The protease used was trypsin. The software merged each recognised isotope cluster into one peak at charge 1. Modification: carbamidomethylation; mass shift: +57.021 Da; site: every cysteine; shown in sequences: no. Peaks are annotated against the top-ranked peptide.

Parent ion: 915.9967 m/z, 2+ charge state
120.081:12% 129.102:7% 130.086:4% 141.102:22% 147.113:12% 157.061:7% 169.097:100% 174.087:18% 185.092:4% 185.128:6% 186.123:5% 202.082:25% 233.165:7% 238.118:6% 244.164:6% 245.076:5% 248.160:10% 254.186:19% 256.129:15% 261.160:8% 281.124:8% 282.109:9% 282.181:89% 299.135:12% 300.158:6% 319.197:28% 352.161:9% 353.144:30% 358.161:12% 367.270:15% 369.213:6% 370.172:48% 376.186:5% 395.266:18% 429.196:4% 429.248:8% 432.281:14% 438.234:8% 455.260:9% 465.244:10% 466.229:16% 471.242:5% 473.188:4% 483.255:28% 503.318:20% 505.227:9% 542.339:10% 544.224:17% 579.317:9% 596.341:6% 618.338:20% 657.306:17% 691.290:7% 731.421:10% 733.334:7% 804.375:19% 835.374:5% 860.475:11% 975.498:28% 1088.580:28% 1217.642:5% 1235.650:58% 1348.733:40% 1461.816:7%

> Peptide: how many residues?
17 residues in total.

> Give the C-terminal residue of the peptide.
That is lysine (K).

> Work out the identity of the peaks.
120.081: Imm-F
129.102: y1-H2O+
130.086: y1-NH3+
141.102: int(PA-CO)
147.113: y1+
169.097: int(PA)
174.087: a2+
185.092: int(SP)
185.128: int(AI)
202.082: b2+
233.165: int(IF-CO)
238.118: int(SPA-H2O)
245.076: int(DE)
248.160: y2+
256.129: int(SPA)
261.160: int(IF)
281.124: b3-H2O+
282.109: b3-NH3+
282.181: int(PAI)
299.135: b3+
300.158: int(IDA)
319.197: y3+
352.161: b4-H2O+
353.144: b4-NH3+
358.161: int(IDE)
369.213: int(SPAI)
370.172: b4+
376.186: int(FID)
395.266: int(PAII)
429.196: int(EIDA)
432.281: y4+
455.260: a5+
465.244: b5-H2O+
466.229: b5-NH3+
471.242: int(IDEI)
473.188: int(DEID)
483.255: b5+
503.318: y5+
505.227: int(FIDE)
579.317: b6-NH3+
596.341: b6+
860.475: y8+
975.498: y9+
1088.580: y10+
1217.642: y11-H2O+
1235.650: y11+
1348.733: y12+
1461.816: y13+

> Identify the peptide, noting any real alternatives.
NSPAIIFIDEIDAIATK
Reliability: almost certain, 99%
Not ruled out: n/a

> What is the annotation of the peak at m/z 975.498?
Ion y9+ is the peak at m/z 975.498: the last 9 residues (DEIDAIATK), charge 1+.

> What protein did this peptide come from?
26S proteasome regulatory subunit 6B (LOC118281902, A0A9R0DKM2, Spodoptera frugiperda), residues 254 to 270 (other genes whose proteins hold it: 2).

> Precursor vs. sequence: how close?
Since the calculated m/z is 915.9960, the error works out to +0.7 ppm.

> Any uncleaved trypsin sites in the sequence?
Zero.